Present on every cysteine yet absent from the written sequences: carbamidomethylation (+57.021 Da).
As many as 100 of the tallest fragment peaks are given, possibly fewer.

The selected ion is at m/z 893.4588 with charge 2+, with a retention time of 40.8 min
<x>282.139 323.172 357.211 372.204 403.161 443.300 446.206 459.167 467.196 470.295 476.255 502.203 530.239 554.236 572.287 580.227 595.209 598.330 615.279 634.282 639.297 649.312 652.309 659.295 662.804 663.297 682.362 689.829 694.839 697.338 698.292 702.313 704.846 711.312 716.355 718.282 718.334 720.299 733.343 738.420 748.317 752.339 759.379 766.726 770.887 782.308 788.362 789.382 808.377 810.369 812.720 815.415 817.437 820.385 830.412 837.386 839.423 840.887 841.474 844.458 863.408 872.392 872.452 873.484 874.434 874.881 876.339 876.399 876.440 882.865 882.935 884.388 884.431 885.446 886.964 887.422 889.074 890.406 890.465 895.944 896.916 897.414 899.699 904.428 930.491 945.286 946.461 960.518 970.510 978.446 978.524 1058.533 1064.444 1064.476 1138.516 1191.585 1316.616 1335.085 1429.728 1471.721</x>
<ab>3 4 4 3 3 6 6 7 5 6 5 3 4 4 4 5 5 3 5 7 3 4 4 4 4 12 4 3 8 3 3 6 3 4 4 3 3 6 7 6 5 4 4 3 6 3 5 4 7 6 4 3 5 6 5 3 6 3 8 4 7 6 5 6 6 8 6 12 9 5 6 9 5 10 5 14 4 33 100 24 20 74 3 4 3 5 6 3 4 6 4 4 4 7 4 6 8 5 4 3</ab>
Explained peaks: 443.300 y4; 1058.533 y9; 1316.616 y11 +EE; 1429.728 y12 +I; 357.211 b4; 470.295 b5 +I; 841.474 b8 +EEI; 970.510 b9 +E; 1471.721 b13
Possible peptides:
  SGVIIEEIEDEEKPAK 0.90
Modified residues: none
Chemical formula: C77H128N18O30
Calculated monoisotopic mass: 1784.9044 Da
Share of listed intensity explained: 6%
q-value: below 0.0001
Precursor neutral mass: 1784.903 Da
Residues whose order the peaks leave open: S1-I4, D10-E12, P14-K16

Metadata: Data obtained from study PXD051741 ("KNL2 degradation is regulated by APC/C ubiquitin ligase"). Sampled organism(s): Arabidopsis thaliana. Sample details: extract: IgG bead affinity purification, in-gel tryptic digest. The peptides come from proteins digested with trypsin. Which instrument? maXis.